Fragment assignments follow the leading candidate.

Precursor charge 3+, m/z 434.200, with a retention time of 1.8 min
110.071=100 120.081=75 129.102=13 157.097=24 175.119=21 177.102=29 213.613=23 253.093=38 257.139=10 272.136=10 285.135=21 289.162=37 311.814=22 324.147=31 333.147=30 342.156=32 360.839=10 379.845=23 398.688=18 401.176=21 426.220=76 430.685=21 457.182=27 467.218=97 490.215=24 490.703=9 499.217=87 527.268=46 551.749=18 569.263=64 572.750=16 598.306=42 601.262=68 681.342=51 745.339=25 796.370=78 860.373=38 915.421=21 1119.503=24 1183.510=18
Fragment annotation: 110.071 immonium H; 120.081 immonium F; 129.102 a2; 157.097 b2; 175.119 y1; 213.613 y3++; 253.093 int HD; 257.139 int FH-CO; 272.136 y2-NH3; 285.135 int FH; 289.162 y2; 333.147 y8+++; 342.156 int GFH; 398.688 y7-CH4SO++; 401.176 y10+++; 426.220 y3; 430.685 y7++; 457.182 int GFHD; 467.218 y8-CH4SO++; 490.215 y8-H2O++; 490.703 y8-NH3++; 499.217 y8++; 527.268 y4; 569.263 y10-CH4SO++; 572.750 y9++; 598.306 y5; 601.262 y10++; 681.342 y6-CH4SO; 745.339 y6; 796.370 y7-CH4SO; 860.373 y7; 1183.510 y10-H2O
Match: VGFHDM[+15.9949]ATHNR [99%]
Calculated monoisotopic mass: 1299.5779 Da; Intensity explained: 88%; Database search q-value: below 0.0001; Species: Sordaria macrospora; Order taken from the database: none

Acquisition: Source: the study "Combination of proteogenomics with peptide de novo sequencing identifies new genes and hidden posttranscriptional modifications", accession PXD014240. Organism of origin: Sordaria macrospora. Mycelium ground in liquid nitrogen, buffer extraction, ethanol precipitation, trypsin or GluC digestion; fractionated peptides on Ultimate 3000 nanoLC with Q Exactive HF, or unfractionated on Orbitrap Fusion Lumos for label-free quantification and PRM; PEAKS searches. The enzyme used for digestion was trypsin.